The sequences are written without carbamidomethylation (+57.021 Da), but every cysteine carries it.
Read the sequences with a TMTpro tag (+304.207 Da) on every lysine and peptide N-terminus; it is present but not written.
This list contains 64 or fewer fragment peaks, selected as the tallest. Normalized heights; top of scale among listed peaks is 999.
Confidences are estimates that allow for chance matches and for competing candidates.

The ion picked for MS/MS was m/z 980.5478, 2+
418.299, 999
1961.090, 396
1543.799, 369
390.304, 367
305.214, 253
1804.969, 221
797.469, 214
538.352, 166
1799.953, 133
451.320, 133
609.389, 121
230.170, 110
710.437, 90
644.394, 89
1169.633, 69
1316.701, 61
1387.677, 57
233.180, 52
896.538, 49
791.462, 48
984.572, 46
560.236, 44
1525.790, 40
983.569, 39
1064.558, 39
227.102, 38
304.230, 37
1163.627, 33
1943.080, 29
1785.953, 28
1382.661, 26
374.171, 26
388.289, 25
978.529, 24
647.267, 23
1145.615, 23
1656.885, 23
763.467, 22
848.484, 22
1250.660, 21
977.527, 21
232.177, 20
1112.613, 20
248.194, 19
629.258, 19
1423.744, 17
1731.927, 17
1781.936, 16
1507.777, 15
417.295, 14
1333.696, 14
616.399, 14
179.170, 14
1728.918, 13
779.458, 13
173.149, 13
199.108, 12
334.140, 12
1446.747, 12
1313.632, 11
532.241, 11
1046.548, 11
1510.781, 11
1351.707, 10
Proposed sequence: LPEFGESVSTASK (prob. 99%)
Modifications: only the fixed ones
Elemental formula: C75[13C]14H144N16[15N]4O28
Calculated monoisotopic mass: 1959.0810 Da
Bonds covered: 11 of 12
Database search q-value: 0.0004
Source protein: Talin-1 isoform X1 (TLN1, A0A9F2WIY9)
Position in protein: 1435-1447
Species: Python bivittatus
Observed mass: 1959.081 Da
Residues the ladder does not order: P2-E3
Labelled peaks:
  418.299 b1
  390.304 a1
  305.214 cleaved tag
  797.469 y5
  538.352 y2
  451.320 y1
  609.389 y3
  710.437 y4
  644.394 b3
  1169.633 y9
  1316.701 y10
  896.538 y6
  791.462 b4
  984.572 y7 13C
  560.236 internal PEFGE
  983.569 y7
  1064.558 b7
  227.102 internal PE
  1163.627 b8
  374.171 internal PEF
  978.529 b6 13C
  647.267 internal PEFGES
  1145.615 b8-H2O
  763.467 a4
  848.484 b5
  1250.660 b9
  977.527 b6
  1112.613 y8
  1333.696 b10-H2O
  616.399 a3
  779.458 y5-H2O
  199.108 internal PE-CO
  334.140 internal EFG
  1046.548 b7-H2O
  1351.707 b10

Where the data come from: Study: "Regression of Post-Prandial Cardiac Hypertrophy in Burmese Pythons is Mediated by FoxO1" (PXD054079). Organism: Python bivittatus. Recorded for this sample: material: heart ventricle tissue; mixed: pooled feeding timepoints (TMT multiplex). Proteolysis was carried out with trypsin. Data acquired on Q Exactive HF-X. The software merged each recognised isotope cluster into one peak at charge 1.